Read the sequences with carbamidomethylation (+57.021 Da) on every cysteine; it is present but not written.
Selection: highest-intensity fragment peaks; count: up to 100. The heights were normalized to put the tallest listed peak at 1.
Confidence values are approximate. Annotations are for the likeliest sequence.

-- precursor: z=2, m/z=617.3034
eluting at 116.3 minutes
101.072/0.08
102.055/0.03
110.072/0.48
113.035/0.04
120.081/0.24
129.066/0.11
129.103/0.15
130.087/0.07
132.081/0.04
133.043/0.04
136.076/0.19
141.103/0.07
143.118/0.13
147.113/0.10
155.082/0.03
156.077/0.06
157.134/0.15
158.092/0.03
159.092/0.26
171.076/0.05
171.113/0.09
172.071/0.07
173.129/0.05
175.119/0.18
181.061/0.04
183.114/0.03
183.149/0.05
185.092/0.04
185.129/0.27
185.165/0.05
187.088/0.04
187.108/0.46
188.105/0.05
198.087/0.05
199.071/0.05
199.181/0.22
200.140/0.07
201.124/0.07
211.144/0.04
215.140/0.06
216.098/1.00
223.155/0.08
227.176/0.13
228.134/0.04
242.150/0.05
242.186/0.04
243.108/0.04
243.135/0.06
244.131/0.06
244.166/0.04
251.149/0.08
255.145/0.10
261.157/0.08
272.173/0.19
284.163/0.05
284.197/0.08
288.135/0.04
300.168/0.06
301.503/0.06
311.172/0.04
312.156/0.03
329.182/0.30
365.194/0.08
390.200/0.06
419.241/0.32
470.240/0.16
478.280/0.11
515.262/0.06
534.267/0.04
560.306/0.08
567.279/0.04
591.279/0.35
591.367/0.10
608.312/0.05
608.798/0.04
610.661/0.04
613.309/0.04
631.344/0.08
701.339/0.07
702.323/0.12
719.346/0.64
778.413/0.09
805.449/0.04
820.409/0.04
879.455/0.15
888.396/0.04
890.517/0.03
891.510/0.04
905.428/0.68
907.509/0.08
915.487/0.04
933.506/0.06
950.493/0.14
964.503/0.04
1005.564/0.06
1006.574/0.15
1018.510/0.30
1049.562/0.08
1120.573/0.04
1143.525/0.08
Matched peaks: imm. Q = 101.072; imm. F = 120.081; y1-NH3 = 158.092; imm. W = 159.092; y1 = 175.119; a2 = 188.105; b2-H2O = 198.087; b2-NH3 = 199.071; int. NL-CO = 200.140; b2 = 216.098; int. NL = 228.134; y2-NH3 = 255.145; y2 = 272.173; int. LW = 300.168; b3-H2O = 311.172; b3-NH3 = 312.156; b3 = 329.182; y3 = 419.241; b4 = 515.262; y4 = 534.267; precursor-NH3^2+ = 608.798; y6-H2O = 701.339; y6-NH3 = 702.323; y6 = 719.346; y7-NH3 = 888.396; y7 = 905.428; y8 = 1018.510
Best candidate: TNLWQGDFPR (0.99)
Monoisotopic mass: 1232.5938 Da
Precursor error: -1.3 ppm
Intensity explained: 44%
Backbone bonds with an ion: 7 of 9
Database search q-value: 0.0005
From protein: Inactive C-alpha-formylglycine-generating enzyme 2 (SUMF2, A0A8V1AJR1)
Residues: 202-211
Protein's organism: Gallus gallus
Precursor neutral mass: 1232.592 Da
Residues the ladder does not order: T1-N2, Q5-G6
Probable second peptide in the scan: LAVATFAGIENK (2+), giving y1 = 147.113; b2 = 185.129; y2 = 261.157; b3 = 284.197; y3 = 390.200; y5 = 560.306; y6 = 631.344; y7 = 778.413; y8 = 879.455; y9 = 950.493; y10 = 1049.562

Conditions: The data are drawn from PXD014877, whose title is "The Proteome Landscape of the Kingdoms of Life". Recorded for this sample: organism: Gallus gallus; fraction: high-pH fraction 7. Digestion of the proteins employed trypsin. Mass spectrometer Q Exactive, fragmentation HCD.